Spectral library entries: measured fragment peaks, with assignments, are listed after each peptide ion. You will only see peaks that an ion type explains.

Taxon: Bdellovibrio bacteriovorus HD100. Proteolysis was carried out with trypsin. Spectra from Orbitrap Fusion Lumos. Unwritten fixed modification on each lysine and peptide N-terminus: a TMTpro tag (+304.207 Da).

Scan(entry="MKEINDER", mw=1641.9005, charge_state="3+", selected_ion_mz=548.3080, x=[175.118, 286.151, 287.135, 304.161, 305.214, 419.187, 434.782, 436.256, 499.303, 533.229, 555.845, 604.332, 612.865, 646.315, 670.381], height=[205, 34, 47, 999, 63, 23, 41, 60, 137, 25, 59, 35, 39, 60, 395], assignment=["y1", "y2-H2O", "y2-NH3", "y2", "tag ion", "y3", "b2++", "b1", "b3++", "y4", "b4++", "y7++", "b5++", "y5", "b6++"])
How sure: 0.99